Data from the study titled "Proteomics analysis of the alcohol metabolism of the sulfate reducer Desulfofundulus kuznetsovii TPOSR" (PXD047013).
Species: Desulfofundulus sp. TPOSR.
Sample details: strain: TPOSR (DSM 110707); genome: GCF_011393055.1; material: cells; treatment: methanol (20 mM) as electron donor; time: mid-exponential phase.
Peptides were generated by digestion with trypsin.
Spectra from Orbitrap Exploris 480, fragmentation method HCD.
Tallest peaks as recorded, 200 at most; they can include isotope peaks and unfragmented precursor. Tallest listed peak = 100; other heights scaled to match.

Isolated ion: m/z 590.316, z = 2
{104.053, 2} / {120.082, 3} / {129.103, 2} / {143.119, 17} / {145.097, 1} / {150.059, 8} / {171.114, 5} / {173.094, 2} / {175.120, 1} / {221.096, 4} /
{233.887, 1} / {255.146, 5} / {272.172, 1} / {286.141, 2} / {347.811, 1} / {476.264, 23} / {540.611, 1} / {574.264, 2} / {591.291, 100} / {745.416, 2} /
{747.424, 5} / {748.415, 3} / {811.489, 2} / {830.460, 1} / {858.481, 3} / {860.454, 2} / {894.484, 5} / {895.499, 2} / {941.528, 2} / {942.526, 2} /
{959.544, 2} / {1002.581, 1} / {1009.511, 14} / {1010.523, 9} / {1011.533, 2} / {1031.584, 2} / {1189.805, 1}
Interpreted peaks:
- y1, 150.059
- y2, 221.096
- y7, 747.424
- y8, 894.484
- y9, 1009.511
- b2, 171.114
- b3, 286.141
- b7, 745.416
- b8, 858.481
- b9, 959.544
- b9-18, 941.528
- a2, 143.119
- internal TA-28, 145.097
- internal TA, 173.094
- imm. M, 104.053
- imm. F, 120.082
- b9-18 M+1, 942.526
- y9 M+1, 1010.523
- y9 M+2, 1011.533
Proposed sequence: AVDFGRVLTAM
Chance of being right: 99%
Modified residues: none
Elemental formula: C52H86N14O15S
Calculated mass: 1178.6118 Da
Matched intensity: 37%
Bond coverage: 7 of 10